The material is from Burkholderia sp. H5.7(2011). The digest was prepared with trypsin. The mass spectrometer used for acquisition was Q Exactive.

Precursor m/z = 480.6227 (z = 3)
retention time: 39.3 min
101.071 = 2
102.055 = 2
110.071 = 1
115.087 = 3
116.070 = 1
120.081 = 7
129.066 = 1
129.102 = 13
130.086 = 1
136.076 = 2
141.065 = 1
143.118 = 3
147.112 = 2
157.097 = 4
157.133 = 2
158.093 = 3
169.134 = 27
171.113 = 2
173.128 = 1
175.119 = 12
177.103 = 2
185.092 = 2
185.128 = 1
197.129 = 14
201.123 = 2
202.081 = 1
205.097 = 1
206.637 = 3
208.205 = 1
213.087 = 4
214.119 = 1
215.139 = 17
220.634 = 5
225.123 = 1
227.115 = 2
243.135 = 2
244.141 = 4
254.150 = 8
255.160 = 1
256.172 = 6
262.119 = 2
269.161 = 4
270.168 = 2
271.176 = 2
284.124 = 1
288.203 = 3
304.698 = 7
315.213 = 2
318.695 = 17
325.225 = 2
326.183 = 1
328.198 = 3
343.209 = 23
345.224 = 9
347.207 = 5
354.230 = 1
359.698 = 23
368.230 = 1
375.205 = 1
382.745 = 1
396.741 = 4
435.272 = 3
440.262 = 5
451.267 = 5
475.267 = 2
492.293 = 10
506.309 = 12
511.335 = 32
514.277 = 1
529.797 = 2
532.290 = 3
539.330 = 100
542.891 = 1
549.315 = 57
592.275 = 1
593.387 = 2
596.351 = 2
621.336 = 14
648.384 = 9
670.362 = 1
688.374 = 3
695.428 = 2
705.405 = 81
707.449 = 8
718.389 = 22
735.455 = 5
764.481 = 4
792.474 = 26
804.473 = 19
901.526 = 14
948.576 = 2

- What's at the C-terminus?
  Arginine (R)

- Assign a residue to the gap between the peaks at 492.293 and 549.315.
  The step is 57.022; glycine (G) has residue mass 57.021 and matches it.

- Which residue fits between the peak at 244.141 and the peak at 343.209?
  Spacing 99.068 -> valine (V), residue mass 99.068.

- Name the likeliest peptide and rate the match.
  SRVPVPVGVGFGIR (confidence 0.99)

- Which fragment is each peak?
  m/z 120.081: F immonium
m/z 129.102: internal VG-CO
m/z 143.118: internal GI-CO
m/z 157.097: internal VG
m/z 158.093: y1-NH3
m/z 169.134: internal VP-CO
m/z 171.113: internal GI
m/z 175.119: y1
m/z 177.103: internal GF-CO
m/z 197.129: internal VP
m/z 205.097: internal GF
m/z 214.119: internal GVG
m/z 220.634: b4^2
m/z 227.115: b2-NH3
m/z 244.141: b2
m/z 254.150: internal PVG
m/z 262.119: internal GFG
m/z 270.168: b5^2
m/z 271.176: y2-NH3
m/z 288.203: y2
m/z 315.213: a3
m/z 318.695: b6^2
m/z 326.183: b3-NH3
m/z 328.198: y3-NH3
m/z 343.209: b3
m/z 345.224: y3
m/z 368.230: b7^2
m/z 375.205: internal GFGI
m/z 396.741: b8^2
m/z 440.262: b4
m/z 451.267: y9^2
m/z 475.267: y4-NH3
m/z 492.293: y4
m/z 511.335: a5
m/z 532.290: y5-NH3
m/z 539.330: b5
m/z 549.315: y5
m/z 648.384: y6
m/z 688.374: y7-NH3
m/z 705.405: y7
m/z 735.455: b7
m/z 764.481: a8
m/z 792.474: b8
m/z 804.473: y8
m/z 901.526: y9

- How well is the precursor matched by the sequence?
  Computed m/z 480.6209, giving +3.7 ppm error.